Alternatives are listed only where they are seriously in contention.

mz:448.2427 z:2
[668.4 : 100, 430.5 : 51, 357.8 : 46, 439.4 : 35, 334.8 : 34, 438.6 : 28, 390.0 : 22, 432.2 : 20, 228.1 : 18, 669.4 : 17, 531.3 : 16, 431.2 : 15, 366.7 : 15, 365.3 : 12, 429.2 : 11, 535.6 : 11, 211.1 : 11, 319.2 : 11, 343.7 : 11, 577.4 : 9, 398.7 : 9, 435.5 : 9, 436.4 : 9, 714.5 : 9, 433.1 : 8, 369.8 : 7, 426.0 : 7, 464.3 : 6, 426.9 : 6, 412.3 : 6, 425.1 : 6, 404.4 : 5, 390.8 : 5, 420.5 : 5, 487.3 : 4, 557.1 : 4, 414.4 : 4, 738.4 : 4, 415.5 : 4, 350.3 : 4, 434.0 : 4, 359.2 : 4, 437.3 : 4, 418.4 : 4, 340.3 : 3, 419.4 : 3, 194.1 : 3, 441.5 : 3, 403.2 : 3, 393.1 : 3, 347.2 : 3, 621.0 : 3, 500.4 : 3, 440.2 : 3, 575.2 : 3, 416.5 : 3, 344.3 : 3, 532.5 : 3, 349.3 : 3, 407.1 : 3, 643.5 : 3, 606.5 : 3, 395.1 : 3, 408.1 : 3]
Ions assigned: 668.4 y5, 357.8 b6²⁺, 439.4 precursor-H2O²⁺, 334.8 y5²⁺, 432.2 y3, 228.1 b2, 669.4 y5+i, 531.3 y4, 365.3 b3, 211.1 b2-NH3, 319.2 y2, 577.4 b5, 398.7 y6²⁺, 714.5 b6, 433.1 y3+i, 464.3 b4, 347.2 b3-H2O, 532.5 y4+i
Ranking: {"VQHVIHY": "high, 99%"}
Chemical formula: C42H62N12O10; Monoisotopic mass: 894.4712 Da; Precursor mass error: -0.4 ppm; Share of listed intensity explained: 53%; Bonds covered: 6 of 6; Protein match: ATP-dependent RNA helicase DDX24 (DDX24, Q9GZR7); Location: 656-662; Taxon: Homo sapiens; Measured neutral mass: 894.471 Da; Cleavage: one end was not made by the enzyme

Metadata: Taxon: Homo sapiens. The study maps proteins bound to the long non-coding RNA TUG1 in HEK293T cells by CRISPR-guided proximity biotinylation (CARPID) followed by quantitative mass spectrometry, under normal conditions and after camptothecin treatment. MALAT1-targeted CARPID serves as a specificity comparison. Experimental condition: strain: HEK293T; material: cells; treatment: bait: MALAT1-targeting guide RNA; method: CARPID proximity labelling, LC-MS/MS. The enzyme used for digestion was trypsin. Low-resolution MS/MS; allow 0.5 m/z on fragment masses.